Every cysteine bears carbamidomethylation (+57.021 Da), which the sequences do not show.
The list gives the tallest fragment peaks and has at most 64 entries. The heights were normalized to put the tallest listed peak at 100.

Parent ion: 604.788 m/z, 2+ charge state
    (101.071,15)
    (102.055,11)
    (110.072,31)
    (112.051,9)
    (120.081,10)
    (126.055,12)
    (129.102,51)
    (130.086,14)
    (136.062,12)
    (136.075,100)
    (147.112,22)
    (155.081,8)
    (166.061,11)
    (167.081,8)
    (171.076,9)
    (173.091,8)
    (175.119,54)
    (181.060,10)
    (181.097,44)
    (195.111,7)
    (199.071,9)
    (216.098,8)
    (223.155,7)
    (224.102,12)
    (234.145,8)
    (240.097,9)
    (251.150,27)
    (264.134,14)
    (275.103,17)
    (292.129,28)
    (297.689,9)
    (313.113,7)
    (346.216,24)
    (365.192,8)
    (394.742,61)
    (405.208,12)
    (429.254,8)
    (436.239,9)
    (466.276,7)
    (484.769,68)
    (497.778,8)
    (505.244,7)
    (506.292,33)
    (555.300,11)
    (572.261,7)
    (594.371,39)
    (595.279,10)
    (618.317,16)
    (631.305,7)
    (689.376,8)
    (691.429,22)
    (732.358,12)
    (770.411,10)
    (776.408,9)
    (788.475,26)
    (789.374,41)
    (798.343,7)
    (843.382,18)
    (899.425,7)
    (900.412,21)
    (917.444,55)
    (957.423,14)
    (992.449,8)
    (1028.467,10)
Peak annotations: 175.119 -> y1 +R, 405.208 -> y3 +TE, 618.317 -> y6 +GGV, 732.358 -> y7 +N, 789.374 -> y8 +G, 917.444 -> y9 +Q, 292.129 -> b2 +YQ, 899.425 -> y9-H2O, 900.412 -> y9-NH3, 1028.467 -> y10-NH3, 275.103 -> b2-NH3, 264.134 -> a2, 101.071 -> Imm-Q, 102.055 -> Imm-E, 136.075 -> Imm-Y
Best candidate: YQQGNGGVTER
Assignment confidence: almost certain
Molecular formula: C49H77N17O19; Intensity explained: 34%; Bond coverage: 6 of 10; Taxon: Homo sapiens
Probably co-isolated: IHNPDEPETR (2+, m/z 604.29): 251.150 -> b2, 365.192 -> b3, 631.305 -> y5, 843.382 -> y7, 957.423 -> y8

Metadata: Organism: Homo sapiens. Conditions of this sample: strain: VCaP; material: prostate cancer cell line. Protein cleavage by trypsin. Setup: Q Exactive Plus, HCD.